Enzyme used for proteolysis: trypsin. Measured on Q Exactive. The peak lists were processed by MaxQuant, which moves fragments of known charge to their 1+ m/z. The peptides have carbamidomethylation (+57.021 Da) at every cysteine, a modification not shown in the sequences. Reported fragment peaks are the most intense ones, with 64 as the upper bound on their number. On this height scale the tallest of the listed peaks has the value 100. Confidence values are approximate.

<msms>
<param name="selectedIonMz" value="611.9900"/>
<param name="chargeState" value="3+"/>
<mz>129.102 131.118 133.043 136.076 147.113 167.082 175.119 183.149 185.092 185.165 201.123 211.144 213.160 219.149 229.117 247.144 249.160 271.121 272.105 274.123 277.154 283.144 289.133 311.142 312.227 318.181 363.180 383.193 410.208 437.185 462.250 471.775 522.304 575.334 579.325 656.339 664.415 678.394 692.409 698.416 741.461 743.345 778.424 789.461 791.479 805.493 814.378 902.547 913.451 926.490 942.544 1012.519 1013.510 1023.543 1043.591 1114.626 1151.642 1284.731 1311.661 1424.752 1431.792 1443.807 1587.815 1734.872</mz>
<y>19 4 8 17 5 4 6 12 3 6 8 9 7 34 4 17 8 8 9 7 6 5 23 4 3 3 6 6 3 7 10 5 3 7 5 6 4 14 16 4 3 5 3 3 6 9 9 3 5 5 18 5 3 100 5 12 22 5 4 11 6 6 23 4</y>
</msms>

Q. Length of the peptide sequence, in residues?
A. A total of 15 residues.

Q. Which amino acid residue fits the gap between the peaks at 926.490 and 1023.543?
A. Observed 97.053, residue mass 97.053, matched to proline (P).

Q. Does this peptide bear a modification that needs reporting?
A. No modifications to list.

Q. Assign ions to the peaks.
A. 175.119 y(1); 363.180 y(3); 462.250 y(4); 575.334 y(5); 926.490 y(8); 1023.543 y(9); 1151.642 y(10); 1311.661 y(11); 656.339 y(11)(2+); 1424.752 y(12); 1587.815 y(13); 1734.872 y(14); 247.144 b(2); 410.208 b(3); 289.133 y(2)-NH3; 219.149 a(2); 185.165 int LV-CO; 213.160 int LV; 249.160 int YL-CO; 274.123 int LC; 277.154 int YL; 437.185 int YLC; 133.043 Imm-C(cam); 136.076 Imm-Y

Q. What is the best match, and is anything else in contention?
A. VFYLCKPGFFLVGMR (confidence 0.99)

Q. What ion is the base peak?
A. Peak m/z 1023.543 -> y(9): the last 9 residues (PGFFLVGMR), charge 1+.

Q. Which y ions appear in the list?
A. y1, y3, y4, y5, y8, y9, y10, y11, y12, y13 and y14.

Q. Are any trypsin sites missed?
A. None were missed.

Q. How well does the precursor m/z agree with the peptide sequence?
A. The m/z calculates to 611.9896, so the error is +0.6 ppm.